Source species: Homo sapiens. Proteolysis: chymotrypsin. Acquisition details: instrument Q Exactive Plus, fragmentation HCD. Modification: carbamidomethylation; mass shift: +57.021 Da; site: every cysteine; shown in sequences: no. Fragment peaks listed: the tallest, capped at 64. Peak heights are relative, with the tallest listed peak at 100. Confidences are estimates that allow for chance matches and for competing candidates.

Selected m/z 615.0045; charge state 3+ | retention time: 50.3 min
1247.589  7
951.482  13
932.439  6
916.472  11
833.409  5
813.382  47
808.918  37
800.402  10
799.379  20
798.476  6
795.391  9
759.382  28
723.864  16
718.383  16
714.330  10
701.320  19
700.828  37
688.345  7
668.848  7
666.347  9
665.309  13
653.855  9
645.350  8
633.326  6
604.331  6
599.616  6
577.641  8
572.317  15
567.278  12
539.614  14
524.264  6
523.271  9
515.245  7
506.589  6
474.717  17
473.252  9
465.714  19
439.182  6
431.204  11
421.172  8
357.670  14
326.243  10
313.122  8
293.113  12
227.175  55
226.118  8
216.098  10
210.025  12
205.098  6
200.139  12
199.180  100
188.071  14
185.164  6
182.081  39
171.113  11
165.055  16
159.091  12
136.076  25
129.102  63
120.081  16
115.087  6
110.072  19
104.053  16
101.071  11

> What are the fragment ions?
182.081 (y1 +Y) | 439.182 (y3 +QE) | 567.278 (y4 +K) | 666.347 (y5 +V) | 795.391 (y6 +E) | 932.439 (y7 +H) | 523.271 (y8^2 +L) | 1247.589 (y10 +SD) | 688.345 (y11^2 +K) | 723.864 (y12^2 +A) | 759.382 (y13^2 +A) | 506.589 (y13^3) | 808.918 (y14^2 +V) | 539.614 (y14^3) | 227.175 (b2 +LI) | 326.243 (b3 +V) | 798.476 (b8) | 293.113 (y2-H2O) | 421.172 (y3-H2O) | 800.402 (y14-NH3^2) | 199.180 (a2) | 171.113 (int(VA)) | 200.139 (int(AK)) | 101.071 (immonium Q) | 110.072 (immonium H) | 136.076 (immonium Y)

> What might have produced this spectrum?
LIVAAKSDLHEVKQEY, probability 0.99